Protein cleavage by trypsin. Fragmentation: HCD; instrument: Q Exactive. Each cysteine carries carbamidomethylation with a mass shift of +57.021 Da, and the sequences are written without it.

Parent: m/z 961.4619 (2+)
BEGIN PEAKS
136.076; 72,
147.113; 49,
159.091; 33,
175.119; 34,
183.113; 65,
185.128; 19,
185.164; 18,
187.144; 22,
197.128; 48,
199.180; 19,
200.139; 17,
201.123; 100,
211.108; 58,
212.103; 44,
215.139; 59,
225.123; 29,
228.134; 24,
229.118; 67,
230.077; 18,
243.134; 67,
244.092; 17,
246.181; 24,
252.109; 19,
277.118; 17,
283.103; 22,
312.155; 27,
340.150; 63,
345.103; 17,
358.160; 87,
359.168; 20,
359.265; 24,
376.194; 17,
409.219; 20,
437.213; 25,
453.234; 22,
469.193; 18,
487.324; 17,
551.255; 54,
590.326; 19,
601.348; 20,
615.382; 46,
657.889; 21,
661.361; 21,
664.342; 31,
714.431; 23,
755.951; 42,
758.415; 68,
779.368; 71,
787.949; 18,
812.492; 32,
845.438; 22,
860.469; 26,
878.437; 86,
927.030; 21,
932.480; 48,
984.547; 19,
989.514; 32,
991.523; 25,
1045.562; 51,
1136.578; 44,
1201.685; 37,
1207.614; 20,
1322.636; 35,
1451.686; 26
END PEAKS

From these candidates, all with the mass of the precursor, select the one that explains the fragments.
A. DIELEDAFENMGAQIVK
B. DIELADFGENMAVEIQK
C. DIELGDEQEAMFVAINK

A, which is DIELEDAFENMGAQIVK. Number of matched b and y ions: 13 for A, 5 for B and 4 for C.

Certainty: 99%
Annotation: a2 (201.12), b3 (358.16), b2 (229.12), b3-18 (340.15), b2-18 (211.11), y1 (147.11), y6 (615.38), y10 (1136.58), y12 (1322.64), y9 (989.51), y8 (860.47), y13 (1451.69), y2 (246.18), y3 (359.27), b4-18 (453.23), y11 (1207.61), y4 (487.32)